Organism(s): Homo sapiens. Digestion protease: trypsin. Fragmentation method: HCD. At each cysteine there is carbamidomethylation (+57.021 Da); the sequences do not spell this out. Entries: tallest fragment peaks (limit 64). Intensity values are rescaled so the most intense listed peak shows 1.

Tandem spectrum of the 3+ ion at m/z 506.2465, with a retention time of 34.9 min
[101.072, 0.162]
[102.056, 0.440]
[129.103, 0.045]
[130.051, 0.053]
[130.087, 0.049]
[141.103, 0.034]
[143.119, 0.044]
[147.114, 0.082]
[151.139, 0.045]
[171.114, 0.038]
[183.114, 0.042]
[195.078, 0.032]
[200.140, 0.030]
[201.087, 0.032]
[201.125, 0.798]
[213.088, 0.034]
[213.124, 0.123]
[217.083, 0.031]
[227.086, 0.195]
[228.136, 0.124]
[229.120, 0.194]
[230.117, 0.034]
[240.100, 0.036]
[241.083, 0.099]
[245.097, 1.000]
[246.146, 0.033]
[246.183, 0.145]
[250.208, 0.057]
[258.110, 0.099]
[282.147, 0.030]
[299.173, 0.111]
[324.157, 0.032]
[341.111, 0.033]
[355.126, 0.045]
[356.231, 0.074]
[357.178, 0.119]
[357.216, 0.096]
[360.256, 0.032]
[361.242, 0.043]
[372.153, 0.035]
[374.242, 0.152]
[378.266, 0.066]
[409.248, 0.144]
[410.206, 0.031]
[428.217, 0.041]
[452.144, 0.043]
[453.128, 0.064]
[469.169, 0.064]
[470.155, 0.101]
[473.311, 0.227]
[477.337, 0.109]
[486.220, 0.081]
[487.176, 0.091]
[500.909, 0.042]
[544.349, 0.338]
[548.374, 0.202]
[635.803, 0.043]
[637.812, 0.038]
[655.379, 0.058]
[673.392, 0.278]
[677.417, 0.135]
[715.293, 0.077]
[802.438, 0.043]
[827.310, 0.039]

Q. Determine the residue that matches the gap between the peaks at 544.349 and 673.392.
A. The spacing of 129.043 matches glutamate (E), whose residue mass is 129.043.

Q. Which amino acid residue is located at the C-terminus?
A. Lysine, i.e. K.

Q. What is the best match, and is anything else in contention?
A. DIQENDEEAVQVK - secure

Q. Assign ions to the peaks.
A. 101.072 immonium Q, 102.056 immonium E, 129.103 y1-H2O, 130.087 y1-NH3, 147.114 y1, 201.125 a2, 229.120 b2, 246.183 y2, 299.173 internal AVQ, 356.231 y3-H2O, 357.178 b3, 357.216 y3-NH3, 372.153 internal QEN, 374.242 y3, 428.217 internal EAVQ, 473.311 y4, 486.220 b4, 544.349 y5, 635.803 y11-H2O^2+, 655.379 y6-H2O, 673.392 y6, 715.293 b6, 802.438 y7, 827.310 b7-NH3

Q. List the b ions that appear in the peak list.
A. b2, b3, b4 and b6.

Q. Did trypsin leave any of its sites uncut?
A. Missed cleavages: none.

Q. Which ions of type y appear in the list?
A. y1, y2, y3, y4, y5, y6 and y7.